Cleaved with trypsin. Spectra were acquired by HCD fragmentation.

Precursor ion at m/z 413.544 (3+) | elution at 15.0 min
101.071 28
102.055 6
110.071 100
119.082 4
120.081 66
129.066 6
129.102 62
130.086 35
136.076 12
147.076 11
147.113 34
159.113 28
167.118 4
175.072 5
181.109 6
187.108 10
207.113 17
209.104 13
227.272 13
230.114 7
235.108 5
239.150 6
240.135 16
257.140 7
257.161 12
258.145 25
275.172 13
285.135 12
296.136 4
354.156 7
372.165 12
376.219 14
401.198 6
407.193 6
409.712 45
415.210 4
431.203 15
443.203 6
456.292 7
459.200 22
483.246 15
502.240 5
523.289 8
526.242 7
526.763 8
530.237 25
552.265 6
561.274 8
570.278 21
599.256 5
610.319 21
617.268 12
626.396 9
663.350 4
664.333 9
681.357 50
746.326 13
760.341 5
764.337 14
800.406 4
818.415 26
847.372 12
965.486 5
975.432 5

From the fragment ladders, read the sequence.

In neutral form, the 3+ precursor at m/z 413.544 has a mass of 1237.610 Da.

y series, reading in from the C-terminus, initial value water plus a proton (19.018):
y1 147.113: +128.095 = K
y2 275.172: +128.059 = Q
y3 376.219: +101.047 = T
y4 523.289: +147.070 = F
y5 610.319: +87.030 = S
y6 681.357: +71.038 = A
y7 818.415: +137.058 = H
y8 965.486: +147.071 = F
What is left from the last y ion to MH+: 273.13 = an unread stretch

Reading, N- to C-terminus: <273.13>FHASFTQK (unresolved stretches are given as masses).

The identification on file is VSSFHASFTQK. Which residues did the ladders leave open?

Gap 273.13 -> VSS (273.132)
Whole peptide: calculated 1237.609 Da, measured 1237.610.

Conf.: 0.99
Ions assigned: 101.071 (immonium Q), 110.071 (immonium H), 120.081 (immonium F), 129.102 (y1-H2O), 130.086 (y1-NH3), 147.076 (int(SS-CO)), 147.113 (y1), 159.113 (a2), 175.072 (int(SS)), 181.109 (int(HA-CO)), 187.108 (b2), 207.113 (int(SF-CO)), 209.104 (int(HA)), 230.114 (int(TQ)), 235.108 (int(SF)), 257.140 (int(FH-CO)), 257.161 (y2-H2O), 258.145 (y2-NH3), 275.172 (y2), 285.135 (int(FH)), 296.136 (int(HAS)), 354.156 (int(SFH-H2O)), 372.165 (int(SFH)), 376.219 (y3), 401.198 (y7-NH3²⁺), 407.193 (int(ASFT)), 409.712 (y7²⁺), 443.203 (int(SFHA)), 459.200 (int(SSFH)), 483.246 (y8²⁺), 523.289 (y4), 526.763 (y9²⁺), 561.274 (y10-H2O²⁺), 570.278 (y10²⁺), 610.319 (y5), 663.350 (y6-H2O), 664.333 (y6-NH3), 681.357 (y6), 800.406 (y7-H2O), 818.415 (y7), 965.486 (y8)